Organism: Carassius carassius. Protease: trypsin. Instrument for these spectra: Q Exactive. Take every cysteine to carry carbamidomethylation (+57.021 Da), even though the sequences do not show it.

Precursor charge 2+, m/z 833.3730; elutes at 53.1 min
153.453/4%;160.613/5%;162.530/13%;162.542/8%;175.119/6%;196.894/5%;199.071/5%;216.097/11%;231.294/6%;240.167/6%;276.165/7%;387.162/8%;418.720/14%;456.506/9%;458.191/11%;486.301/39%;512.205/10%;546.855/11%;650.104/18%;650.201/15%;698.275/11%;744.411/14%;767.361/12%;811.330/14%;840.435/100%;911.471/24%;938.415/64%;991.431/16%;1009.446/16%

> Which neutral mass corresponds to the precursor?
It comes to 1664.731 Da, via (m/z − 1.00728) × 2.

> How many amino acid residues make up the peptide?
16 residues in total.

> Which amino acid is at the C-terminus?
Arginine, i.e. R.

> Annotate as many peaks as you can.
y1 +R = 175.119, y2 +T = 276.165, y4 +PL = 486.301, y8 = 938.415, y9 +A = 1009.446, b2 +NT = 216.097, b4 +GN = 387.162, b5 +A = 458.191, y8-H3PO4 = 840.435, y9-H3PO4 = 911.471, y9-H2O = 991.431, b2-NH3 = 199.071, b6-NH3 = 512.205

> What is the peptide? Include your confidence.
NTGNAAQAPMGS[Phospho]PLTR
Conf.: very high, 99%
Not ruled out: none